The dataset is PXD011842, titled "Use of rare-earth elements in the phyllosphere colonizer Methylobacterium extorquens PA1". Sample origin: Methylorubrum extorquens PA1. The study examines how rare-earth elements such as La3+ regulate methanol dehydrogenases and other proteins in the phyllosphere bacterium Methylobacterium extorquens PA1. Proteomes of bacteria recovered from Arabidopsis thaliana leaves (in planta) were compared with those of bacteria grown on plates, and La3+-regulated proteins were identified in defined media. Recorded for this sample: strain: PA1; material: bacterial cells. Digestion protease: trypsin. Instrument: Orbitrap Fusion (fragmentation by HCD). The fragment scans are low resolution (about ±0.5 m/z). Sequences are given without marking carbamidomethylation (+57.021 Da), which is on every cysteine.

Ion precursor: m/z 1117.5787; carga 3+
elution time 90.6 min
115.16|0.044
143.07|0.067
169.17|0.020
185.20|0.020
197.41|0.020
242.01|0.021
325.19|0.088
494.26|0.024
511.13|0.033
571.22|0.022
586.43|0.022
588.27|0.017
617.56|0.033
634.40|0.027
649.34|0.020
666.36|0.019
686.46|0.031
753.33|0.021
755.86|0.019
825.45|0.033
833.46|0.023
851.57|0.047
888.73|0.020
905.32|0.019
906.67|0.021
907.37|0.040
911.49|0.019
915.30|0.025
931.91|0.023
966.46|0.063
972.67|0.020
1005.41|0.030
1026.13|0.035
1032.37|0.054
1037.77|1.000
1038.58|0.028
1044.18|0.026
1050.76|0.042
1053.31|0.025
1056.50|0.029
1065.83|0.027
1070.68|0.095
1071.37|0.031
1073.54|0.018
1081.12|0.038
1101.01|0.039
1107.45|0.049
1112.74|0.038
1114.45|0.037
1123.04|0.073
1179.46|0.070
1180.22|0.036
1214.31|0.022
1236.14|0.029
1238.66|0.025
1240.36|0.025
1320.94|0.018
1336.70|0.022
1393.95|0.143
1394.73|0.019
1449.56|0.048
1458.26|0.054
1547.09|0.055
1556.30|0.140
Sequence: [Carbamyl]-VVPVQGEEILSAEEAAKREPNYLVDEIGPR - 40%
Peak identities:
115.16|0.044 (a1)
143.07|0.067 (b1)
169.17|0.020 (n/a)
185.20|0.020 (n/a)
197.41|0.020 (n/a)
242.01|0.021 (b2)
325.19|0.088 (n/a)
494.26|0.024 (n/a)
511.13|0.033 (n/a)
571.22|0.022 (y5)
586.43|0.022 (n/a)
588.27|0.017 (n/a)
617.56|0.033 (n/a)
634.40|0.027 (n/a)
649.34|0.020 (n/a)
666.36|0.019 (n/a)
686.46|0.031 (y6)
753.33|0.021 (n/a)
755.86|0.019 (n/a)
825.45|0.033 (n/a)
833.46|0.023 (b16^2)
851.57|0.047 (n/a)
888.73|0.020 (n/a)
905.32|0.019 (n/a)
906.67|0.021 (n/a)
907.37|0.040 (n/a)
911.49|0.019 (n/a)
915.30|0.025 (n/a)
931.91|0.023 (n/a)
966.46|0.063 (n/a)
972.67|0.020 (n/a)
1005.41|0.030 (n/a)
1026.13|0.035 (n/a)
1032.37|0.054 (n/a)
1037.77|1.000 (n/a)
1038.58|0.028 (n/a)
1044.18|0.026 (n/a)
1050.76|0.042 (n/a)
1053.31|0.025 (n/a)
1056.50|0.029 (n/a)
1065.83|0.027 (n/a)
1070.68|0.095 (n/a)
1071.37|0.031 (n/a)
1073.54|0.018 (n/a)
1081.12|0.038 (n/a)
1101.01|0.039 (n/a)
1107.45|0.049 (b10)
1112.74|0.038 (n/a)
1114.45|0.037 (n/a)
1123.04|0.073 (n/a)
1179.46|0.070 (y21^2)
1180.22|0.036 (n/a)
1214.31|0.022 (n/a)
1236.14|0.029 (n/a)
1238.66|0.025 (n/a)
1240.36|0.025 (n/a)
1320.94|0.018 (n/a)
1336.70|0.022 (n/a)
1393.95|0.143 (n/a)
1394.73|0.019 (n/a)
1449.56|0.048 (n/a)
1458.26|0.054 (n/a)
1547.09|0.055 (n/a)
1556.30|0.140 (n/a)